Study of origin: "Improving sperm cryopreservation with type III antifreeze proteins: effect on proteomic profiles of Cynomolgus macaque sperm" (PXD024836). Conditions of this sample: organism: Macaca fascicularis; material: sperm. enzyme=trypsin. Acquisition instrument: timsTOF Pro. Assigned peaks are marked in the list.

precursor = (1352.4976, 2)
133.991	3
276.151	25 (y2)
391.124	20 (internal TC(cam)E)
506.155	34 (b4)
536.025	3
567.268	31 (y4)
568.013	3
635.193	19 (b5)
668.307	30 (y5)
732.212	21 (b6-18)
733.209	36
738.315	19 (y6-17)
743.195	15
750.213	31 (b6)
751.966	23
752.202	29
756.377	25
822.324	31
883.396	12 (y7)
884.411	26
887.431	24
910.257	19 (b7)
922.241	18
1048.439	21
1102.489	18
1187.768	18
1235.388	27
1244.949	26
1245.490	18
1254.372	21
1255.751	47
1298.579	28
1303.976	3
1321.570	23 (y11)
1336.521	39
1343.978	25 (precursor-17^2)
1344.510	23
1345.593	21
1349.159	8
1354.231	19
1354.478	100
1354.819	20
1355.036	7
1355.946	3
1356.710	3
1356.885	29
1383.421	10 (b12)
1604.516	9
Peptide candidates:
* DTC(cam)EEDC(cam)PGSTMGYM(ox)AQSTQYEK | highly likely, 90%
PTMs: carbamidomethylation on C3, carbamidomethylation on C7 and oxidation on M15
Chemical formula: C107H162N28O46S4
Calculated monoisotopic mass: 2703.0081 Da
Share of listed intensity explained: 30%
Cleavages seen: 9 of 22
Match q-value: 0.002
Neutral mass: 2702.981 Da
Order not fixed by the main ion series: D1-E4, P8-M12, G13-A16, Q17-S18, Q20-Y21, E22-K23